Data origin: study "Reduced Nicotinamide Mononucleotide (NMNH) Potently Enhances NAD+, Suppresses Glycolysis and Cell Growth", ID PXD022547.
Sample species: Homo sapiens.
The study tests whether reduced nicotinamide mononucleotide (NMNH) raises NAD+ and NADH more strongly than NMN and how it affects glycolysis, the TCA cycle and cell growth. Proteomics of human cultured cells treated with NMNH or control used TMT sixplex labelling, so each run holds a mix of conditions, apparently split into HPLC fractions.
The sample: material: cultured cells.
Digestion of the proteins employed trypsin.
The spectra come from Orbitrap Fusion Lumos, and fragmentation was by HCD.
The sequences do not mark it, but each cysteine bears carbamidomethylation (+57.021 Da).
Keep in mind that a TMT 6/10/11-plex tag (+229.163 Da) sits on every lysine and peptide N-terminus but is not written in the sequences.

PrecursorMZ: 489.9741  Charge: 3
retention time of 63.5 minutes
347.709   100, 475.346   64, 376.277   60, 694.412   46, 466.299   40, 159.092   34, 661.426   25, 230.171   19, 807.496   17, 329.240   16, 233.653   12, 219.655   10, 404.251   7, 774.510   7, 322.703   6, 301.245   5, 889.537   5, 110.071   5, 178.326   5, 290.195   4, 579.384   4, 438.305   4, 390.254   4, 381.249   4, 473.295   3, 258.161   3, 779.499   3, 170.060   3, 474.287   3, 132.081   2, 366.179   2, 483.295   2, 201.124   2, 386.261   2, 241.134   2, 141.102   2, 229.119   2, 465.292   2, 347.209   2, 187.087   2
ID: VHLDLWVK
Assignment confidence: almost certain, 99%
PTMs: only the fixed ones
Chemical formula: C65[13C]8H116N14[15N]2O15
Theoretical neutral mass: 1466.9015 Da
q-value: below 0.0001
Protein: Nucleolar transcription factor 1 (UBTF, P17480)
Position in protein: 628-635
Species: Homo sapiens
Measured neutral mass: 1466.900 Da
Ions assigned: 110.07 (Imm-H), 159.09 (Imm-W), 201.12 (internal-LD-28), 229.12 (internal-LD), 230.17 (intact tag), 233.65 (b2^2+), 290.20 (b3^2+), 301.25 (a1), 322.70 (y3-17^2+), 329.24 (b1), 347.71 (b4^2+), 366.18 (internal-HLD), 376.28 (y1), 404.25 (b5^2+), 438.31 (a2), 466.30 (b2), 475.35 (y2), 579.38 (b3), 661.43 (y3), 694.41 (b4), 774.51 (y4), 779.50 (a5), 807.50 (b5), 889.54 (y5)